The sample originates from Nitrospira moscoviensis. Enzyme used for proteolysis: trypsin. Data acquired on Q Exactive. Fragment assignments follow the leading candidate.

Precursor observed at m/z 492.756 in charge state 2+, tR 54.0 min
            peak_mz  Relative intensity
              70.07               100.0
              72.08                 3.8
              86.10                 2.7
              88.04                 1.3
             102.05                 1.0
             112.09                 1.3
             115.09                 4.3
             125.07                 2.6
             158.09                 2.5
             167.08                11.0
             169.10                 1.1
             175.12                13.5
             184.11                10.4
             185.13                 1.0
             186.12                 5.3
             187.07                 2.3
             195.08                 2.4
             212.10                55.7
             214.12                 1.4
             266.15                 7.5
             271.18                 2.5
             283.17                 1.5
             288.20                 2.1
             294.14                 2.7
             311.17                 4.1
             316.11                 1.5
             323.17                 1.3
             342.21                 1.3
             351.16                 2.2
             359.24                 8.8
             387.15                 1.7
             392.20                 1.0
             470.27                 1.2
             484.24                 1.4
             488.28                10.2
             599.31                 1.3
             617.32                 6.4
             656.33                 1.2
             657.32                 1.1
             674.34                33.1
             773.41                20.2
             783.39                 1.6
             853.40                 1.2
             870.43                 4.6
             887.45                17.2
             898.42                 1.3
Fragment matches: 175.12 y1 +R, 288.20 y2 +L, 359.24 y3 +A, 488.28 y4 +E, 617.32 y5 +E, 674.34 y6 +G, 773.41 y7 +V, 887.45 y8 +N, 212.10 b2 +PN, 311.17 b3 +V, 158.09 y1-NH3, 271.18 y2-NH3, 342.21 y3-NH3, 470.27 y4-H2O, 599.31 y5-H2O, 656.33 y6-H2O, 870.43 y8-NH3, 195.08 b2-NH3, 294.14 b3-NH3, 351.16 b4-NH3, 184.11 a2, 283.17 a3, 484.24 parent-NH3++, 185.13 internal AL, 186.12 internal NV-CO, 187.07 internal GE, 214.12 internal NV, 316.11 internal GEE, 387.15 internal GEEA, 70.07 imm(P), 72.08 imm(V), 86.10 imm(L/I), 102.05 imm(E), 112.09 imm(R-NH3)
Sequences that fit:
1. PNVGEEALR | near certain, 99%
Chemical formula: C41H69N13O15
Calculated monoisotopic mass: 983.5036 Da
Intensity explained: 90%
Backbone bonds with an ion: 8 of 8
From protein: DNA-directed RNA polymerase subunit beta (rpoB, A0A0K2GAJ6)
Location: 863-871
Organism: Nitrospira moscoviensis
Precursor neutral mass: 983.497 Da
Termini: one end was not made by the enzyme
Order not fixed by the main ion series: none